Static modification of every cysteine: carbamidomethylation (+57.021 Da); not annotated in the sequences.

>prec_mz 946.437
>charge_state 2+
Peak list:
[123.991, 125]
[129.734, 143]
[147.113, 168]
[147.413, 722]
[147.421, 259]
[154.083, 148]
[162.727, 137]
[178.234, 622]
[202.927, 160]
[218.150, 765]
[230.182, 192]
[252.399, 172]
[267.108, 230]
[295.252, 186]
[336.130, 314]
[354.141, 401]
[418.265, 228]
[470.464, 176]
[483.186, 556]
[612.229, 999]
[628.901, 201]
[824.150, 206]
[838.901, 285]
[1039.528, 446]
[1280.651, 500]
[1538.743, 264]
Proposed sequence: SEHEELQNQYSESIAK (highly likely, 90%)
PTMs: none; Chemical formula: C79H122N22O32; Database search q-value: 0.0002; Source protein: Golgin subfamily A member 2 (LOC113501252, A0A7E5WBU3); Protein's organism: Trichoplusia ni; Order taken from the database: S1-H3, L6-E12, S13-I14
Labelled peaks:
b5+	612.229
y2+	218.150
b4+	483.186
y11+	1280.651
b3+	354.141
b3-H2O+	336.130
y13+	1538.743
EH internal	267.108
y4+	418.265
y1+	147.113

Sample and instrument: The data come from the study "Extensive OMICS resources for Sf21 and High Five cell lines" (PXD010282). Species listed for the study: Spodoptera frugiperda and Trichoplusia ni. Sample details: strain: High Five; material: cells; extract: tryptic peptides, high pH reversed-phase prefractionated; method: MaxQuant Andromeda peak list, HCD FTMS. Enzymatic digestion was performed using trypsin. Fragment peaks have been charge-reduced to 1+ wherever their charge could be determined.